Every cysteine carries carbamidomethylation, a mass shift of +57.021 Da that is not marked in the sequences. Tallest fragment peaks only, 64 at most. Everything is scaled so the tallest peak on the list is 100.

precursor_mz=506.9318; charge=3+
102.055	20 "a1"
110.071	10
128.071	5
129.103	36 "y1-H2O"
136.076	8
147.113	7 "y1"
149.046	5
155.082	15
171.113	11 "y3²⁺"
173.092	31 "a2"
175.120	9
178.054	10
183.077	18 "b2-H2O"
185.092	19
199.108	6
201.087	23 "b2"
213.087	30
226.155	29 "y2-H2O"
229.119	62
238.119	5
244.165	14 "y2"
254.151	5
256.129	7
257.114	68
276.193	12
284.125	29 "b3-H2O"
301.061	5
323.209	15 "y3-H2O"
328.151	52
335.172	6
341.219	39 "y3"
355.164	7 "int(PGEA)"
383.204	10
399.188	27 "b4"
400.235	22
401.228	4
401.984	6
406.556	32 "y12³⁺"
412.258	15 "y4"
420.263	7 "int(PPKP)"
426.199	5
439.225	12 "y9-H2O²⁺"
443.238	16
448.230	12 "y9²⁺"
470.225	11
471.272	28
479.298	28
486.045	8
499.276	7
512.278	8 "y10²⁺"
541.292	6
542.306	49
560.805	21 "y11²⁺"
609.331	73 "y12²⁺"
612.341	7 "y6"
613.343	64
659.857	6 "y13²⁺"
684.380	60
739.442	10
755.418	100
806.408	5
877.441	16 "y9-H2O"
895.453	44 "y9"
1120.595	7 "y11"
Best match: EATPPKPGEAEAPPK
Confidence in the match: 0.99
Other possibilities: none
Elemental formula: C67H107N17O23
Theoretical neutral mass: 1517.7726 Da
Protein: BAG family molecular chaperone regulator 3 (BAG3, O95817)
Protein positions: 404-418
Taxon: Homo sapiens
Neutral mass: 1517.774 Da
Order not fixed by the main ion series: E1-A2, P7-E9, A10-E11

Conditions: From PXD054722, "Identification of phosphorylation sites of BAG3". The sample derives from Homo sapiens. Conditions of this sample: strain: HEK293; material: cells; genotype: BAG3-FLAG + empty Myc vector; extract: anti-FLAG immunoprecipitate, BAG3 gel band, trypsin digest. Protein digestion was performed with trypsin. Recorded with HCD fragmentation (instrument: Q Exactive).